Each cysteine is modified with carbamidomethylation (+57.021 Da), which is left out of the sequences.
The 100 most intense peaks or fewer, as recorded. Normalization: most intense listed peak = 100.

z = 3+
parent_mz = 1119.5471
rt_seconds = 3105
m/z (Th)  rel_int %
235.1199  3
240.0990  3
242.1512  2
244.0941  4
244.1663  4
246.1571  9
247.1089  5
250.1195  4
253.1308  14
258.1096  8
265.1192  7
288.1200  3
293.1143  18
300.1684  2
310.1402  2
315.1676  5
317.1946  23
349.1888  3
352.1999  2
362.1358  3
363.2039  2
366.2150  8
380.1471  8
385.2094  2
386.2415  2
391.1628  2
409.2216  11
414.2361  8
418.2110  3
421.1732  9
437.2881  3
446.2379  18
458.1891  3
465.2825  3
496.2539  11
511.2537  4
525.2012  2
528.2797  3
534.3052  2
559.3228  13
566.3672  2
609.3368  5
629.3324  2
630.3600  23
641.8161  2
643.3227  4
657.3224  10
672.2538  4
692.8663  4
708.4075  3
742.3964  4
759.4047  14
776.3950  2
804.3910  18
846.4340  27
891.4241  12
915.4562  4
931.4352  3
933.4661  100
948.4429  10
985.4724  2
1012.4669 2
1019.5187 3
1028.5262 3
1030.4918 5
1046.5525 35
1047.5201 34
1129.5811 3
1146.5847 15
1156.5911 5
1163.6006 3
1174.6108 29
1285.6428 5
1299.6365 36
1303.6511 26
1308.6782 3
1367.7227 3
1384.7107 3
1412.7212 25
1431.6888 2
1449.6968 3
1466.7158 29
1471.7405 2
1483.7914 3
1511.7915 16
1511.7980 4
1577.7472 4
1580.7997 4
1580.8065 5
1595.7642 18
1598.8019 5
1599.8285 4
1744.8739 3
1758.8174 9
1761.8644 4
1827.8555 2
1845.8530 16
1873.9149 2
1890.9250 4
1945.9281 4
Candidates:
* KADVNEFSGVVH[Oxidation]LVSYEYEQISSEALEAAR (0.75)
* something else (0.25)
Fragment ions: y2 246.1571, y3 317.1946, y4 446.2379, y5 559.3228, y6 630.3600, y7 759.4047, y8 846.4340, y9 933.4661, y10 1046.5525, y11 1174.6108, y12 1303.6511, y13 1466.7158, y14 1595.7642, y15 1758.8174, y16 1845.8530, b3 315.1676, b4 414.2361, b5 528.2797, b6 657.3224, b7 804.3910, b8 891.4241, b9 948.4429, b10 1047.5201, b11 1146.5847, b12 1299.6365, b13 1412.7212, b14 1511.7915, b17 1890.9250, y3-17 300.1684, y9-18 915.4562, y11-18 1156.5911, y12-18 1285.6428, y12-18(2+) 643.3227, y13-17 1449.6968, y14-18 1577.7472, y16-18 1827.8555, b5-17 511.2537, b10-17 1030.4918, b15-18 1580.8065, b16-17 1744.8739, b17-17 1873.9149, a4 386.2415, a7 776.3950, a10 1019.5187, a14 1483.7914, int. EQ-18 240.0990, int. QI 242.1512, int. NE 244.0941, int. VH[Oxidation] 253.1308, int. EQ 258.1096, int. YE-28 265.1192, int. SEA 288.1200, int. YE 293.1143, int. VVH[Oxidation] 352.1999, int. SYE-18 362.1358, int. VH[Oxidation]L 366.2150, int. SYE 380.1471, int. ALEA 385.2094, int. NEF 391.1628, int. GVVH[Oxidation] 409.2216, int. YEQ 421.1732, int. DVNE 458.1891, int. VVH[Oxidation]L 465.2825

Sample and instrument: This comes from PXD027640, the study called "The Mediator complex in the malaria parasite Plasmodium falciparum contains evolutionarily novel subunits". The biological source of the sample is Plasmodium falciparum 3D7. Sample conditions: strain: 3D7; genotype: PfMed31 HA-tagged; treatment: bait: PfMed31-HA. Peptides were generated by digestion with trypsin. Instrument used: Q Exactive.